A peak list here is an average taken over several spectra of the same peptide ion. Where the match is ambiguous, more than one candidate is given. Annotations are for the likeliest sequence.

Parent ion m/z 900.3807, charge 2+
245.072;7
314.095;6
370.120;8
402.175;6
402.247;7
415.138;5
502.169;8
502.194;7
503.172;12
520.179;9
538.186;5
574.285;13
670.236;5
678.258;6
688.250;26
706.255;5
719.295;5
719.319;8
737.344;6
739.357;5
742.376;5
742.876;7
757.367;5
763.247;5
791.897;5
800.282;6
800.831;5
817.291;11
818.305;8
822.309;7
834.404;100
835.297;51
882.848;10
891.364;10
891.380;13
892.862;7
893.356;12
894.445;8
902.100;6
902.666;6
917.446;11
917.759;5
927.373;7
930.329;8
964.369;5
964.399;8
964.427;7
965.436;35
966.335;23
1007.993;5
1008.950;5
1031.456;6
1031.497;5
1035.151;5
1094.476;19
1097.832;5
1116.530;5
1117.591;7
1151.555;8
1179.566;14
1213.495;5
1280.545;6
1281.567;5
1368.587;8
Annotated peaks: b2 (245.072) | b3-H2O (314.095) | b4-H2O (415.138) | b5-H2O (502.169) | b5 (520.179) | y5 (574.285) | a6 (678.258) | b6-H2O (688.250) | b6 (706.255) | y6 (737.344) | b7-H2O (817.291) | b7-H2O M+1 (818.305) | y7 (834.404) | b7 (835.297) | parent-H2O++ (891.364) | y8 (965.436) | b8 (966.335) | y9 (1094.476) | y10 (1280.545) | y10 M+1 (1281.567)
Possible identities:
1. DESTSWEMPYGDINR (99%)
PTMs: none; Chemical formula: C76H110N20O29S; Share of listed intensity explained: 54%; Residues the ladder does not order: D1-E2, S3-S5, G11-R15

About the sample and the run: The sample analysed here came from Zea mays. Peptides were fragmented with CID.